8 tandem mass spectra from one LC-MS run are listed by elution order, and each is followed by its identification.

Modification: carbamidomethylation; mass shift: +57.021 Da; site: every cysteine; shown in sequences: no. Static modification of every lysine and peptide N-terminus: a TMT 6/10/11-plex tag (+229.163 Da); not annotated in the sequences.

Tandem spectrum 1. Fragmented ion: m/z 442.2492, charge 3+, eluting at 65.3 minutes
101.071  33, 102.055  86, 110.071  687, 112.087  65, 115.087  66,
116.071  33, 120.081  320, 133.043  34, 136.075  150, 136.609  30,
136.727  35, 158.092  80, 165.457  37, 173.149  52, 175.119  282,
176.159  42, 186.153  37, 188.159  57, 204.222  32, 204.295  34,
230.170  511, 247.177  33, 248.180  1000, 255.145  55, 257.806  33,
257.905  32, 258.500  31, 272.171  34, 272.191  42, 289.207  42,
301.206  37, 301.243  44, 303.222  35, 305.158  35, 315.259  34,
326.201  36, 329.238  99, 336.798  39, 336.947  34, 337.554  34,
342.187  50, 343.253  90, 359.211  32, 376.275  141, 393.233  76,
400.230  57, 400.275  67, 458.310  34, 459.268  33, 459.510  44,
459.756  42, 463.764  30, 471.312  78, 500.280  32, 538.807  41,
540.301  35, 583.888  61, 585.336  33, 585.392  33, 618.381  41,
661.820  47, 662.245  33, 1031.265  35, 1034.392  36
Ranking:
* VAAFPHEAPR selected as M+1	strong
Modifications: only the fixed ones; Elemental formula: C58[13C]4H95N16[15N]O15; Theoretical neutral mass: 1322.7298 Da; Explained intensity: 44%; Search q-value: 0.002; Protein match: Tyrosine-protein phosphatase non-receptor type 13 (Ptpn13, Q64512); Organism: Mus musculus
Fragment ions:
  102.055 Imm-E
  110.071 Imm-H
  112.087 Imm-R-NH3
  120.081 Imm-F
  158.092 y1-NH3
  175.119 y1
  230.170 tag ion
  255.145 y2-NH3
  272.171 y2
  301.243 a1
  305.158 y5++
  329.238 b1
  400.275 b2
  471.312 b3
  618.381 b4

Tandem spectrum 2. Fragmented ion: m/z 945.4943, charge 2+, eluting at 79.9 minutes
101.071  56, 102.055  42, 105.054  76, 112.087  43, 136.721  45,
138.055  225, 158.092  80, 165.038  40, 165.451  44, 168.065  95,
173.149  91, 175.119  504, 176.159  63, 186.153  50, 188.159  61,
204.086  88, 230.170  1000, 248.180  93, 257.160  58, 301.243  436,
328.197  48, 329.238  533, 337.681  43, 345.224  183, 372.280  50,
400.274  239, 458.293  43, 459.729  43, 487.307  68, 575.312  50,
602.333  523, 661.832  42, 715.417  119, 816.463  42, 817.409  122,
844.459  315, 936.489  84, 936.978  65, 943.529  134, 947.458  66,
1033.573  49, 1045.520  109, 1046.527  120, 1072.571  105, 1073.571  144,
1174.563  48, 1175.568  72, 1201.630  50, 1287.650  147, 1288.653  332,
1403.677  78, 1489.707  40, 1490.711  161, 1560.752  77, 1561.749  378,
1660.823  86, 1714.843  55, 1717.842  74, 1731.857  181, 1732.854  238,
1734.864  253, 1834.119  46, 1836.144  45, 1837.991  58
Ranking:
* VASDLEVEQNTEAVR selected as M+1	very strong
Modifications: only the fixed ones; Elemental formula: C76[13C]4H134N21[15N]O30; Theoretical neutral mass: 1887.9741 Da; Explained intensity: 71%; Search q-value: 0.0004; Protein match: Anillin (Anln, Q8K298); Organism: Mus musculus
Fragment ions:
  101.071 Imm-Q
  102.055 Imm-E
  112.087 Imm-R-NH3
  158.092 y1-NH3
  175.119 y1
  230.170 tag ion
  257.160 y2-NH3
  301.243 a1
  328.197 y3-NH3
  329.238 b1
  345.224 y3
  372.280 a2
  400.274 b2
  487.307 b3
  575.312 y5
  602.333 b4
  715.417 b5
  816.463 a6
  817.409 y7
  844.459 b6
  943.529 b7
  1045.520 y9
  1046.527 y9 iso1
  1072.571 b8
  1073.571 b8 iso1
  1174.563 y10
  1175.568 y10 iso1
  1287.650 y11
  1288.653 y11 iso1
  1489.707 y13
  1490.711 y13 iso1
  1560.752 y14
  1561.749 y14 iso1

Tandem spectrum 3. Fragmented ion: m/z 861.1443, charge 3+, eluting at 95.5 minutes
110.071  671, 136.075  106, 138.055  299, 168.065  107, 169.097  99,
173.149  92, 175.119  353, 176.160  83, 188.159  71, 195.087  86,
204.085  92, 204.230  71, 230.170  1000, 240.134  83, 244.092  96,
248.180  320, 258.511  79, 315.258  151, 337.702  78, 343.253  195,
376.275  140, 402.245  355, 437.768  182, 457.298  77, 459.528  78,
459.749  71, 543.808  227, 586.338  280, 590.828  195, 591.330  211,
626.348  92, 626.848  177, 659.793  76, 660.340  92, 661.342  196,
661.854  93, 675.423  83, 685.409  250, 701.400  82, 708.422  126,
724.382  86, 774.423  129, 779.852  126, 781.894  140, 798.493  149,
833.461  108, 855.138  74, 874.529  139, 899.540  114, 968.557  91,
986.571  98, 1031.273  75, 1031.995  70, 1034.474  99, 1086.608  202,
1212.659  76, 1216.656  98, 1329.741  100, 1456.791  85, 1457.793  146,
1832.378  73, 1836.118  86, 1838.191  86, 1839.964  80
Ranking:
* LNEVITSHGAIEPDKDNIR selected as M+2	very strong
Modifications: only the fixed ones; Elemental formula: C106[13C]8H189N29[15N]2O36; Theoretical neutral mass: 2578.4121 Da; Explained intensity: 58%; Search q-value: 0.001; Protein match: Glycylpeptide N-tetradecanoyltransferase 2 (Nmt2, O70311); Organism: Mus musculus
Fragment ions:
  110.071 Imm-H
  175.119 y1
  195.087 internal-HG
  230.170 tag ion
  244.092 internal-NE
  315.258 a1
  343.253 b1
  402.245 y3
  437.768 y5++
  457.298 b2
  543.808 y7++
  586.338 b3
  590.828 b9++
  591.330 b9++ iso1
  626.348 b10++
  626.848 b10++ iso1
  685.409 b4
  798.493 b5
  874.529 y5
  899.540 b6
  968.557 b7-H2O
  986.571 b7
  1086.608 y7
  1456.791 y11
  1457.793 y11 iso1

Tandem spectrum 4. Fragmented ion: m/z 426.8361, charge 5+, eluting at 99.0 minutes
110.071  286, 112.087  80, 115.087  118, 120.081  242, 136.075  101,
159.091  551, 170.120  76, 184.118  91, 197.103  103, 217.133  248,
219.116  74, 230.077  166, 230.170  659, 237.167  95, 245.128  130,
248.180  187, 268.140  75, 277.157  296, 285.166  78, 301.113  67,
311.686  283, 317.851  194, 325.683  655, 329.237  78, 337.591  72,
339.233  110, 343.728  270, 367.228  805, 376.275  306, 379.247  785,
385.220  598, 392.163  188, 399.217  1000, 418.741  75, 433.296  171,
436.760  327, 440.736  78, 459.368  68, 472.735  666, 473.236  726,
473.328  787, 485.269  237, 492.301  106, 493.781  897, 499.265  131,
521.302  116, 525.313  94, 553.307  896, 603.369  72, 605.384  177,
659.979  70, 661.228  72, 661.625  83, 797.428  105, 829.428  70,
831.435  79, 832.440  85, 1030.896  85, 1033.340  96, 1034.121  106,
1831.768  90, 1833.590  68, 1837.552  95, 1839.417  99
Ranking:
* HWPFM[Oxidation]VVNDAGRPK selected as M+2	very strong
Modifications: oxidation on M5; Elemental formula: C92[13C]8H152N24[15N]2O23S; Theoretical neutral mass: 2127.1453 Da; Explained intensity: 74%; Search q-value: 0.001; Protein match: Heat shock cognate 71 kDa protein (Hspa8, P63017); Organism: Mus musculus
Fragment ions:
  110.071 Imm-H
  112.087 Imm-R-NH3
  120.081 Imm-F
  159.091 Imm-W
  184.118 b1++
  217.133 internal-PF-CO
  230.077 internal-ND
  230.170 tag ion
  237.167 y2++
  245.128 internal-PF
  277.157 b2++
  285.166 internal-AGR
  301.113 internal-NDA
  325.683 b3++
  339.233 a1
  343.728 y4++
  367.228 b1
  376.275 y1
  379.247 y5++
  392.163 internal-PFM[Oxidation]
  399.217 b4++
  436.760 y6++
  472.735 b5++
  473.236 b5++ iso1
  473.328 y2
  485.269 y7-NH3++
  493.781 y7++
  525.313 a2
  553.307 b2
  797.428 b4

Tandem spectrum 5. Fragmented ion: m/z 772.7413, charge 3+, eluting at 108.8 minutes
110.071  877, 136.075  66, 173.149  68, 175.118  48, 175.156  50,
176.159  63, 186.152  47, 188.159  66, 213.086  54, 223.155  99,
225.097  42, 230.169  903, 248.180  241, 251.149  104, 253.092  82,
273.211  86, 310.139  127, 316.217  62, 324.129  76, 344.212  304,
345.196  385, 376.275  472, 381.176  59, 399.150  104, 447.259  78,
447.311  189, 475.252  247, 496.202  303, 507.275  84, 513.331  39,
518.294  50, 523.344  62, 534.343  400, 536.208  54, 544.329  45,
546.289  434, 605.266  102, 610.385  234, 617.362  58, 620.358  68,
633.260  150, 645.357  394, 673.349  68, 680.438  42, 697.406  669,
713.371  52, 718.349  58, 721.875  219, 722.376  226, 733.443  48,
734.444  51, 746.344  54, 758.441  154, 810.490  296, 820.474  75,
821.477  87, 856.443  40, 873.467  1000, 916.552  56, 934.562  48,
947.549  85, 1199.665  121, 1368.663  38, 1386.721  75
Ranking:
* NMAVLDPPDADHLYSAK selected as M+1	very strong
Modifications: only the fixed ones; Elemental formula: C97[13C]8H165N23[15N]2O31S; Theoretical neutral mass: 2314.2033 Da; Explained intensity: 78%; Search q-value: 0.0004; Protein match: Cell division cycle and apoptosis regulator protein 1 (Ccar1, Q8CH18); Organism: Mus musculus
Fragment ions:
  110.071 Imm-H
  136.075 Imm-Y
  213.086 internal-DP
  223.155 internal-HL-CO
  225.097 internal-DH-CO
  230.169 tag ion
  251.149 internal-HL
  253.092 internal-DH
  310.139 internal-DPP
  316.217 a1
  324.129 internal-ADH
  344.212 b1
  376.275 y1
  381.176 internal-PPDA
  399.150 internal-PDAD
  447.259 a2
  447.311 y2
  475.252 b2
  496.202 internal-PPDAD
  518.294 a3
  534.343 y3
  536.208 internal-PDADH
  546.289 b3
  617.362 a4
  633.260 internal-PPDADH
  645.357 b4
  673.349 y10++
  697.406 y4
  721.875 y11++
  722.376 y11++ iso1
  758.441 b5
  810.490 y5
  856.443 b6-NH3
  873.467 b6
  947.549 y6
  1368.663 b11

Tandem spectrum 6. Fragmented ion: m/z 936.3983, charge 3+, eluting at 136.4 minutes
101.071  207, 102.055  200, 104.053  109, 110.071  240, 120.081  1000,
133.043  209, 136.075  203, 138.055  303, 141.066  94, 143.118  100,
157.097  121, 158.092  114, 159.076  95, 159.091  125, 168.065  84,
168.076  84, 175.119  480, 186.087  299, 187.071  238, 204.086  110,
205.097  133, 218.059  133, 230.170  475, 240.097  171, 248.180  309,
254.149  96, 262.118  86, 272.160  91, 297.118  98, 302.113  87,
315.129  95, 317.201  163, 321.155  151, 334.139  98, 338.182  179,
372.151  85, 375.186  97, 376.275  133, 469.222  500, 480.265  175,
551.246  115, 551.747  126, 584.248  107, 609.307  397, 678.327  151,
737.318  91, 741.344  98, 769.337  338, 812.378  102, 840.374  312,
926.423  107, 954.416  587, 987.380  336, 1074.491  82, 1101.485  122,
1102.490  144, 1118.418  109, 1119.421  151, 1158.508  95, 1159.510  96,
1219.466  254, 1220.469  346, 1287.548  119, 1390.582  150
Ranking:
* SYECANFGEQGITMGCWDMYR selected as M+3	very strong
Modifications: only the fixed ones; Elemental formula: C117[13C]4H175N30[15N]O38S4; Theoretical neutral mass: 2803.1702 Da; Explained intensity: 79%; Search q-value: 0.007; Protein match: Lysyl oxidase homolog 2 (Loxl2, P58022); Organism: Mus musculus
Fragment ions:
  101.071 Imm-Q
  102.055 Imm-E
  104.053 Imm-M
  120.081 Imm-F
  133.043 Imm-C(cam)
  136.075 Imm-Y
  158.092 y1-NH3
  159.076 internal-GE-CO
  159.091 Imm-W
  175.119 y1
  186.087 internal-AN
  187.071 internal-GE
  205.097 internal-FG
  218.059 internal-GC
  230.170 tag ion
  254.149 internal-GIT-H2O
  262.118 internal-NF
  272.160 internal-GIT
  297.118 internal-GEQ-H2O
  302.113 internal-WD
  315.129 internal-GEQ
  317.201 b1
  321.155 y2-NH3
  334.139 internal-FGE
  338.182 y2
  372.151 internal-GEQG
  469.222 y3
  480.265 b2
  584.248 y4
  609.307 b3
  741.344 a4
  769.337 b4
  812.378 a5
  840.374 b5
  926.423 a6
  954.416 b6
  987.380 y7
  1101.485 b7
  1102.490 b7 iso1
  1118.418 y8
  1119.421 y8 iso1
  1158.508 b8
  1159.510 b8 iso1
  1219.466 y9
  1220.469 y9 iso1
  1287.548 b9

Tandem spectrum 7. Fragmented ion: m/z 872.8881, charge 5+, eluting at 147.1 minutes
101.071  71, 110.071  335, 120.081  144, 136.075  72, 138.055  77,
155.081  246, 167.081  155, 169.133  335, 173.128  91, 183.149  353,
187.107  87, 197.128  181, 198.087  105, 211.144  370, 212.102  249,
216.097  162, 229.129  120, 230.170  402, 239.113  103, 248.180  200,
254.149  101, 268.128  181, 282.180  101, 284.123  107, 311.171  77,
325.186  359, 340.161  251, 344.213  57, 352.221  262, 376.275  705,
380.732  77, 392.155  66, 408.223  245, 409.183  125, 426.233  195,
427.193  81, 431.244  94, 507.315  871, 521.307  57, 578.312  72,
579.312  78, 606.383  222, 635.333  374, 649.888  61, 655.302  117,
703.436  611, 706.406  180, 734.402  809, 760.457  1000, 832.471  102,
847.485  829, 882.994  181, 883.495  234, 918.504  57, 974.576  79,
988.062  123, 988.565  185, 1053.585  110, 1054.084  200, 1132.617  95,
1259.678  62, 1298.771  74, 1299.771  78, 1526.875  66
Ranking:
* NSFGVIPSTPLAIHTPLMPNQSIDVSLPLNTLGPVMK selected as M+3	strong
Modifications: only the fixed ones; Elemental formula: C192[13C]8H328N46[15N]2O55S2; Theoretical neutral mass: 4356.3995 Da; Explained intensity: 87%; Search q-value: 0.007; Protein match: AP-2 complex subunit beta (Ap2b1, Q9DBG3); Organism: Mus musculus
Fragment ions:
  101.071 Imm-Q
  110.071 Imm-H
  120.081 Imm-F
  155.081 internal-GP
  169.133 internal-PV-CO
  183.149 internal-IP-CO
  187.107 internal-VS
  197.128 internal-PV
  198.087 internal-QS-H2O
  211.144 internal-IP
  212.102 internal-PN
  216.097 internal-QS
  230.170 tag ion
  239.113 internal-HT
  254.149 internal-GPV
  282.180 internal-PLA
  325.186 internal-PLN
  340.161 internal-PNQ
  344.213 b1
  352.221 y4++
  376.275 y1
  380.732 y5++
  426.233 internal-PLNT
  427.193 internal-PNQS
  431.244 b2
  507.315 y2
  578.312 b3
  579.312 b3 iso1
  606.383 y3
  635.333 b4
  649.888 y10++
  655.302 internal-PNQSID
  703.436 y4
  706.406 a5
  734.402 b5
  760.457 y5
  832.471 b14++
  847.485 b6
  882.994 b15++
  883.495 b15++ iso1
  988.062 b17++
  988.565 b17++ iso1
  1053.585 b18++
  1054.084 b18++ iso1
  1132.617 b9
  1298.771 y10
  1299.771 y10 iso1
  1526.875 b13

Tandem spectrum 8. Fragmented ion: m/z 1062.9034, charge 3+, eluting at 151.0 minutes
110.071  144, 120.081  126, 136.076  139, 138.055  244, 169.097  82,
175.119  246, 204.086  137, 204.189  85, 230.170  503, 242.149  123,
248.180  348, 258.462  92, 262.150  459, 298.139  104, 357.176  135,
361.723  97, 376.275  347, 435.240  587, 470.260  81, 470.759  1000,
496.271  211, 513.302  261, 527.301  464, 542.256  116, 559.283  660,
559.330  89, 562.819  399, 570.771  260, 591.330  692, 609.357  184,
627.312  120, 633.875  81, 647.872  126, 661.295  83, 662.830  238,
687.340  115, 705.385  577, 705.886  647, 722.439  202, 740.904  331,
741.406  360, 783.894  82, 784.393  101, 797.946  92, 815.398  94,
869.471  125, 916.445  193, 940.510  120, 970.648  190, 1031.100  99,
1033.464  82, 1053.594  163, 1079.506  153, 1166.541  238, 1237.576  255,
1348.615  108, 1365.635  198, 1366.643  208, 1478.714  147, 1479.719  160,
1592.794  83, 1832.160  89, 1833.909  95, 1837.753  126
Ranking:
* EHLLM[Oxidation]ALAGIDALLIQASYTQQPAESR selected as M+2	very strong
Modifications: oxidation on M5; Elemental formula: C137[13C]4H231N36[15N]O44S; Theoretical neutral mass: 3183.6801 Da; Explained intensity: 75%; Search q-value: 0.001; Protein match: Basement membrane-specific heparan sulfate proteoglycan core protein (Hspg2, Q05793); Organism: Mus musculus
Fragment ions:
  110.071 Imm-H
  136.076 Imm-Y
  169.097 internal-PA
  175.119 y1
  230.170 tag ion
  242.149 internal-IQ
  262.150 y2
  298.139 internal-PAE
  357.176 internal-AGID
  361.723 b4++
  435.240 b5++
  470.759 b6++
  496.271 b2
  527.301 b7++
  542.256 y5-NH3
  559.283 y5
  562.819 b8++
  591.330 b9++
  609.357 b3
  647.872 b10++
  687.340 y6
  705.385 b11++
  705.886 b11++ iso1
  722.439 b4
  740.904 b12++
  741.406 b12++ iso1
  815.398 y7
  869.471 b5
  916.445 y8
  940.510 b6
  1053.594 b7
  1079.506 y9
  1166.541 y10
  1237.576 y11
  1348.615 y12-NH3
  1365.635 y12
  1366.643 y12 iso1
  1478.714 y13
  1479.719 y13 iso1

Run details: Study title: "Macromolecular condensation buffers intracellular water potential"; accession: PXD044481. Source species: Mus musculus. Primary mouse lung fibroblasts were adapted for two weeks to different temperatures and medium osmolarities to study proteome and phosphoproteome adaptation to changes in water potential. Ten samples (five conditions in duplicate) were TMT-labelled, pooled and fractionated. Experimental condition: material: primary lung fibroblasts; tmt channels: control, hypoosmotic, hyperosmotic, low temperature, high temperature (duplicates) mixed in one run. Cleavage enzyme: trypsin. Spectra were acquired by HCD fragmentation; the instrument was Q Exactive.